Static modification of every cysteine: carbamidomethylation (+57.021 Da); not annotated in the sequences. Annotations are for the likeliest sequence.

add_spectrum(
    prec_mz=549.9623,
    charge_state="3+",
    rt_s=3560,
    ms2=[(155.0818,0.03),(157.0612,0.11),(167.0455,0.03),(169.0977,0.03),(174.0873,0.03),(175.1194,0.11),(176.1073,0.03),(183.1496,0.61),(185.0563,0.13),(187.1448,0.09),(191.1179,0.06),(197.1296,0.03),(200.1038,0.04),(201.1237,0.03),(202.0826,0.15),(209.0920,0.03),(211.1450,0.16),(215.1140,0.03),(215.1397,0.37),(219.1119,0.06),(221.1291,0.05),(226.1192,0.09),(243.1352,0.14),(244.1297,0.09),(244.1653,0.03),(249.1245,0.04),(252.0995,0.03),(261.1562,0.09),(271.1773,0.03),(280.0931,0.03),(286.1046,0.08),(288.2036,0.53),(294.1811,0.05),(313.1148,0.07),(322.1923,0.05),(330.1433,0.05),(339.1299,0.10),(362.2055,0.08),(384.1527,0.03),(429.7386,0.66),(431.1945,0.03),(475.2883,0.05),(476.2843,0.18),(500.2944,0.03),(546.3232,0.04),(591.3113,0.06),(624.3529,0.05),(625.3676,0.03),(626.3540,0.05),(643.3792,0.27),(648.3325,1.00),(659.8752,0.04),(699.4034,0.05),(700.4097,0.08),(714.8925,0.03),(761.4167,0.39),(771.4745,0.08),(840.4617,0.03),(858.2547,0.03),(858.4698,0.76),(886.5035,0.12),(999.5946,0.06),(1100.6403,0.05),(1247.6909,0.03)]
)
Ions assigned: 261.1562 = y2; 362.2055 = y3; 475.2883 = y4; 546.3232 = y5; 643.3792 = y6; 322.1923 = y6 2+; 771.4745 = y7; 886.5035 = y8; 999.5946 = y9; 500.2944 = y9 2+; 1100.6403 = y10; 1247.6909 = y11; 624.3529 = y11 2+; 659.8752 = y12 2+; 202.0826 = b2; 330.1433 = b3; 244.1297 = y2-NH3; 625.3676 = y6-H2O; 626.3540 = y6-NH3; 714.8925 = y13-H2O 2+; 185.0563 = b2-NH3; 313.1148 = b3-NH3; 384.1527 = b4-NH3; 174.0873 = a2
Shortlist: {"SNQAFTLDKPALTNK": 0.99}
Modified residues: none
Elemental formula: C72H118N20O24
Calculated mass: 1646.8628 Da
Precursor mass error: +1.4 ppm
Protein: Hemocytin (P98092)
Taxon: Bombyx mori
Probably co-isolated: LEPIGDSTLR, 2+, precursor 550.80. Ions: 175.1194 = y1; 243.1352 = b2; 288.2036 = y2; 476.2843 = y4; 591.3113 = y5; 648.3325 = y6; 761.4167 = y7; 858.4698 = y8

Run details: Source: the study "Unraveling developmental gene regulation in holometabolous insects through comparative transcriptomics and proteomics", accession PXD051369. In terms of species, the sample is from Bombyx mori. Experimental condition: material: whole animal; time: pupa, day 3 post-pupation; stage: pupa. Proteolysis: trypsin. MS instrument: Orbitrap Exploris 480 | fragmentation: HCD.